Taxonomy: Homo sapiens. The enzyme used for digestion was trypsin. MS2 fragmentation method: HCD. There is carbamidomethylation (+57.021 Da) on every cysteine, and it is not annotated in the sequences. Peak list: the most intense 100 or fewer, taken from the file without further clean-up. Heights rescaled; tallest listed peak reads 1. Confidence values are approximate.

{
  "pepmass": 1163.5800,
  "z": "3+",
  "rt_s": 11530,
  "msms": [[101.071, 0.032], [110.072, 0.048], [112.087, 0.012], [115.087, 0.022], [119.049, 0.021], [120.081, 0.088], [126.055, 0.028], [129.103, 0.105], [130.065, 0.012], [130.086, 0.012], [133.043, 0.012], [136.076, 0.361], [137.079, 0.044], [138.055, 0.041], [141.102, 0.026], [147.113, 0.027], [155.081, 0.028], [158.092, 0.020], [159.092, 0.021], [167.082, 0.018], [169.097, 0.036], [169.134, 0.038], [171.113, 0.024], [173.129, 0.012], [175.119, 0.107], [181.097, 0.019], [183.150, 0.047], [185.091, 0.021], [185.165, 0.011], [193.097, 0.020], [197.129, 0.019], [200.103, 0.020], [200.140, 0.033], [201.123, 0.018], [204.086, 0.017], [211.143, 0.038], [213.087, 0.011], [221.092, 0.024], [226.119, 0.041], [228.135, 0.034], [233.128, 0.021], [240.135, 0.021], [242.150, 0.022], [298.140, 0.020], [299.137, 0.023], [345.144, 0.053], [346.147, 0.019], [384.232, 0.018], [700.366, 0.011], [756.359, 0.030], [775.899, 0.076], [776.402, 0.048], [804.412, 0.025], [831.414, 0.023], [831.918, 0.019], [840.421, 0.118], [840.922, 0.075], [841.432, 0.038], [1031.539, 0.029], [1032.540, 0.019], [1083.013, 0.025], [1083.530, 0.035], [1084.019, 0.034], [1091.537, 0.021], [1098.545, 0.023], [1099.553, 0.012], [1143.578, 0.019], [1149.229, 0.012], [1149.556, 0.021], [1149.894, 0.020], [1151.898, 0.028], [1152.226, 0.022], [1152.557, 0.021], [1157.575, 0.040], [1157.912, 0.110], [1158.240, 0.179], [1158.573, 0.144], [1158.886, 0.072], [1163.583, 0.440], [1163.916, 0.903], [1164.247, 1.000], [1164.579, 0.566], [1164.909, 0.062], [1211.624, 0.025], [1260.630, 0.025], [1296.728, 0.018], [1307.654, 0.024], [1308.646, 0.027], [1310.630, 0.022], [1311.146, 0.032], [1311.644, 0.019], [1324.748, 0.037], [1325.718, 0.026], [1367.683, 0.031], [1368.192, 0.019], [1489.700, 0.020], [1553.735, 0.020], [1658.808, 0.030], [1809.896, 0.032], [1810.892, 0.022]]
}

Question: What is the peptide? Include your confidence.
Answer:
- NIRENEITGALLPCLDESRFENLGVSSLGER (high, 90%)

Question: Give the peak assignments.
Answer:
- imm(R-17), 112.09
- imm(F), 120.08
- imm(C(cam)), 133.04
- y1-17, 158.09
- y1, 175.12
- y3^2, 181.10
- a2, 200.14
- b2, 228.14
- GAL internal, 242.15
- b3, 384.23
- b6, 756.36
- y14^2, 775.90
- y14^2 iso1, 776.40
- y8, 804.41
- y15-18^2, 831.41
- y15-18^2 iso1, 831.92
- y15^2, 840.42
- y15^2 iso1, 840.92
- y10, 1031.54
- y10 iso1, 1032.54
- y19^2, 1083.01
- b19^2, 1091.54
- b10, 1098.55
- b10 iso1, 1099.55
- y11-17, 1143.58
- precursor-18^3, 1157.58
- precursor-17^3, 1157.91
- precursor-17^3 iso1, 1158.24
- precursor-17^3 iso2, 1158.57
- precursor^3, 1163.58
- precursor^3 iso1, 1163.92
- precursor^3 iso2, 1164.25
- precursor^3 iso3, 1164.58
- b11, 1211.62
- a12, 1296.73
- y12, 1307.65
- y24^2, 1310.63
- b12, 1324.75
- b16, 1809.90
- b16 iso1, 1810.89

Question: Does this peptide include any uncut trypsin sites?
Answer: 2, on the C-terminal side of R3 and R19.

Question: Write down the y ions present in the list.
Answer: y1, y3, y8, y10, y12, y14, y15, y19 and y24.